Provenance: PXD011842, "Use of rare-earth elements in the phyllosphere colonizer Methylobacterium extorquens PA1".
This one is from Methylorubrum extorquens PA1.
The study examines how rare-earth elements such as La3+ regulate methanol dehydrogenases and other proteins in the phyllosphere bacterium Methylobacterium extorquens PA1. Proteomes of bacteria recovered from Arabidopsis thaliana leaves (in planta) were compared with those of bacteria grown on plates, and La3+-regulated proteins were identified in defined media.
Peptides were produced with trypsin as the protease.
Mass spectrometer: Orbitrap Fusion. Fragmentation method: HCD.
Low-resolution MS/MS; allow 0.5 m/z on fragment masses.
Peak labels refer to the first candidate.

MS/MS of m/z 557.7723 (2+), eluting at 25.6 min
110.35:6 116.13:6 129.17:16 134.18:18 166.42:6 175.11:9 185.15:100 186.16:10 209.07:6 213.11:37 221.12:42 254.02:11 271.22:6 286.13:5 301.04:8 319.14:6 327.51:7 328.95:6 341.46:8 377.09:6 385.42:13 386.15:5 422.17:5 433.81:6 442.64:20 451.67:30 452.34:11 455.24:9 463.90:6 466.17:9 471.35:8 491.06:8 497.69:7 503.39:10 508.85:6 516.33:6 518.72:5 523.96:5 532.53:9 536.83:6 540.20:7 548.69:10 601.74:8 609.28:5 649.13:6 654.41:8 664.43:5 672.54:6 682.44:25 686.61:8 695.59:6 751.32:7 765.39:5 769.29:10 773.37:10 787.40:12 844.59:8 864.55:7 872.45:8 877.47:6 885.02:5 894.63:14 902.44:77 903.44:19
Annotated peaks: {"134.18": "y1", "221.12": "y2", "649.13": "y6", "902.44": "y8", "451.67": "y8²⁺", "213.11": "b2", "466.17": "b4", "765.39": "b7", "894.63": "b8", "116.13": "y1-H2O", "787.40": "y7-H2O", "877.47": "b8-NH3", "185.15": "a2", "548.69": "precursor-H2O²⁺", "903.44": "y8 iso1"}
Interpretation: VLPRPDSESD, confident
Molecular formula: C46H75N13O19
Precursor mass error: -0.2 ppm
Share of listed intensity explained: 50%
Cleavages seen: 5 of 9
Protein's organism: Methylorubrum extorquens
Measured neutral mass: 1113.530 Da
Residues the ladder does not order: V1-L2, P3-R4, P5-S7